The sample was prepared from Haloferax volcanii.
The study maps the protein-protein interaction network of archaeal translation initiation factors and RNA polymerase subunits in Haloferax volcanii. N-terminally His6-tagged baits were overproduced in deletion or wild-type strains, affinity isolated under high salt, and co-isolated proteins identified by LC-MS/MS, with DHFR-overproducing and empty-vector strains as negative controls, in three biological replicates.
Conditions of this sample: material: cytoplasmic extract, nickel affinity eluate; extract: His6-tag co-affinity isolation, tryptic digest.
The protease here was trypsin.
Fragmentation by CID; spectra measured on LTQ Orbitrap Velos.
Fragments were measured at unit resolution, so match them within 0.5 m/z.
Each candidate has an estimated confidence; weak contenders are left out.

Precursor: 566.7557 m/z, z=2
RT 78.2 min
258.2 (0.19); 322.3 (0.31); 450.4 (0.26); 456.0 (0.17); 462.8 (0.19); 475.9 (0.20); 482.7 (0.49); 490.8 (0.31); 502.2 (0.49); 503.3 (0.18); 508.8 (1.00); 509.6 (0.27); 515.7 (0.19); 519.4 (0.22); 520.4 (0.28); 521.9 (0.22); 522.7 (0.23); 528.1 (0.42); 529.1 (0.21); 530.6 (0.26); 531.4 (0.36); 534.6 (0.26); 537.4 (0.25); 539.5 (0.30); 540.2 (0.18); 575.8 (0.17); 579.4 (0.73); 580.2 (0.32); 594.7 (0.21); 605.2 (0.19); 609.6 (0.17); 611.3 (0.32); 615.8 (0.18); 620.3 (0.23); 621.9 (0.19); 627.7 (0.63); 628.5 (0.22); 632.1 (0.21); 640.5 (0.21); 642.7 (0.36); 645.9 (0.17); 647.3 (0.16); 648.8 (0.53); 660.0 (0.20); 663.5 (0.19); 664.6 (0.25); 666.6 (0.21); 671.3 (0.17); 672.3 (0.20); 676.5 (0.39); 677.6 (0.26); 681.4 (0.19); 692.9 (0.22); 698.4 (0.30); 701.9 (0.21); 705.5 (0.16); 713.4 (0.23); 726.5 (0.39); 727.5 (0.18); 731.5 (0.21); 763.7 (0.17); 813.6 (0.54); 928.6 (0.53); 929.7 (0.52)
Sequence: GFDSFEQFR (0.90)
Mods: none | Formula: C52H69N13O16 | Cleavages seen: 6 of 8 | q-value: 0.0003
Fragment ions:
y2: 322.3
y3: 450.4
y4: 579.4
y4 isotope: 580.2
y5: 726.5
y5 isotope: 727.5
y6: 813.6
y7: 928.6